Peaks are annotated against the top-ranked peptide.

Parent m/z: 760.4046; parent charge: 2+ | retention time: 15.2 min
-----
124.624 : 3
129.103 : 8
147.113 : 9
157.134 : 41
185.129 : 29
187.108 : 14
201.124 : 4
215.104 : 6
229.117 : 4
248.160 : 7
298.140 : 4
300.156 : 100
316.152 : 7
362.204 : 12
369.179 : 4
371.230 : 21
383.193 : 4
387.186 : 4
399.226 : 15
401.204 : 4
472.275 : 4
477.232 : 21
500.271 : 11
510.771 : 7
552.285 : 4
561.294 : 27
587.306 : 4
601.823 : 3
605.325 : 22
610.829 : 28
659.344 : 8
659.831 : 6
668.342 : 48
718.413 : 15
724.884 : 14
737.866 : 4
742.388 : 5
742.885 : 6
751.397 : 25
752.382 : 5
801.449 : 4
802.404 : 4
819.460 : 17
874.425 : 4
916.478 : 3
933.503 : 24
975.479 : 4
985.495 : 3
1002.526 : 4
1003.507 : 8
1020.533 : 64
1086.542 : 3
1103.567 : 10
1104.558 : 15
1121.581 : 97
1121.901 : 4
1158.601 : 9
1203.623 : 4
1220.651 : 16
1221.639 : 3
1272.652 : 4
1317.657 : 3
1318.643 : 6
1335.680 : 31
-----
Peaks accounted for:
| m/z | ion |
|---|---|
| 147.113 | y(1) |
| 248.160 | y(2) |
| 362.204 | y(3) |
| 477.232 | y(4) |
| 605.325 | y(5) |
| 718.413 | y(6) |
| 819.460 | y(7) |
| 933.503 | y(8) |
| 1020.533 | y(9) |
| 510.771 | y(9)^2+ |
| 1121.581 | y(10) |
| 561.294 | y(10)^2+ |
| 1220.651 | y(11) |
| 610.829 | y(11)^2+ |
| 1335.680 | y(12) |
| 668.342 | y(12)^2+ |
| 724.884 | y(13)^2+ |
| 185.129 | b(2) |
| 300.156 | b(3) |
| 399.226 | b(4) |
| 500.271 | b(5) |
| 587.306 | b(6) |
| 1158.601 | b(11) |
| 1272.652 | b(12) |
| 129.103 | y(1)-H2O |
| 801.449 | y(7)-H2O |
| 916.478 | y(8)-NH3 |
| 1002.526 | y(9)-H2O |
| 1003.507 | y(9)-NH3 |
| 1103.567 | y(10)-H2O |
| 1104.558 | y(10)-NH3 |
| 552.285 | y(10)-H2O^2+ |
| 1203.623 | y(11)-NH3 |
| 601.823 | y(11)-H2O^2+ |
| 1317.657 | y(12)-H2O |
| 1318.643 | y(12)-NH3 |
| 659.831 | y(12)-NH3^2+ |
| 157.134 | a(2) |
| 371.230 | a(4) |
| 472.275 | a(5) |
| 751.397 | parent-H2O^2+ |
| 187.108 | int(DV-CO) |
| 201.124 | int(VT) |
| 215.104 | int(DV) |
| 229.117 | int(LD) |
| 298.140 | int(DVT-H2O) |
| 316.152 | int(DVT) |
Top candidate: ALDVTSNTLKDNTK - 0.99
PTMs: none
Formula: C63H110N18O25
Precursor mass error: +3.7 ppm
Explained intensity: 92%
Bonds covered: 13 of 13
Source protein: Band 7 protein:Stomatin (MMP1036, Q6LYF5)
Species: Methanococcus maripaludis
Precursor neutral mass: 1518.795 Da
Residues whose order the peaks leave open: none

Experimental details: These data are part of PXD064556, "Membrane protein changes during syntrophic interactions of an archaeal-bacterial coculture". The study covers Nitratidesulfovibrio vulgaris str. Hildenborough and Methanococcus maripaludis S2. The sample: treatment: monoculture; material: whole cells; medium: CCMA medium, anaerobic, 37 °C; time: stationary phase. Protein cleavage by trypsin. Measured on Orbitrap Exploris 480 (HCD).